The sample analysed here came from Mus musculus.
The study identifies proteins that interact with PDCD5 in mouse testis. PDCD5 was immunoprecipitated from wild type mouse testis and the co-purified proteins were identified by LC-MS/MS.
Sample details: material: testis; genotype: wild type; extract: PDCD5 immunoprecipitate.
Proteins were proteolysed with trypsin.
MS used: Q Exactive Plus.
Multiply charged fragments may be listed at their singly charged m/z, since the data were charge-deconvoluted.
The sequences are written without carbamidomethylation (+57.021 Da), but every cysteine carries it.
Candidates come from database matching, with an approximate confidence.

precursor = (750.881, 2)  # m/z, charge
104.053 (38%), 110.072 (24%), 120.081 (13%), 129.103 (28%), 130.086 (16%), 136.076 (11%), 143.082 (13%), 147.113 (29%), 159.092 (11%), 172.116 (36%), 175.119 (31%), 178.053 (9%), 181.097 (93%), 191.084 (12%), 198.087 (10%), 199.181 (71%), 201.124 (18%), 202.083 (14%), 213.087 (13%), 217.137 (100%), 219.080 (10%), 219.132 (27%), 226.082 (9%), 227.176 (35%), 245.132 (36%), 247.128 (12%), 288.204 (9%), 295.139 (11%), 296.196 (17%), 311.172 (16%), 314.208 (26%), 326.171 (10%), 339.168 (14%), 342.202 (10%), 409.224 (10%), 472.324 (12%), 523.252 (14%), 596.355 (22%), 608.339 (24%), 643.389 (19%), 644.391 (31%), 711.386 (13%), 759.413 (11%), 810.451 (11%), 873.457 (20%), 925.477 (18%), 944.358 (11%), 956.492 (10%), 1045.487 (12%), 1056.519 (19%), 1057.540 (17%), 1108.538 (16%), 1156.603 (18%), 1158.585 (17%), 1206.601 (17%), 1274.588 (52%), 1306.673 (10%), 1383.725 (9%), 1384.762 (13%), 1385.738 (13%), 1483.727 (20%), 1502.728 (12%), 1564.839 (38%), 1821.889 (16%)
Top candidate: ILSMMDVDHQIAK
Est. probability: 0.99
PTMs: none
Molecular formula: C64H109N17O20S2
Theoretical neutral mass: 1499.7476 Da
Bonds covered: 8 of 12
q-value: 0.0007
Protein: T-complex protein 1 subunit epsilon (Cct5, P80316)
Protein positions: 77-89
Precursor neutral mass: 1499.747 Da
Specificity: one end was not made by the enzyme
Order not fixed by the main ion series: H9-A12
Fragment annotation:
  104.05 imm(M)
  110.07 imm(H)
  129.10 y1-H2O+
  130.09 y1-NH3+
  147.11 y1+
  199.18 a2+
  201.12 y2-NH3+
  227.18 b2+
  296.20 b3-H2O+
  314.21 b3+
  596.36 y5+
  711.39 y6+
  810.45 y7+
  925.48 y8+
  1056.52 y9+
  1274.59 y11+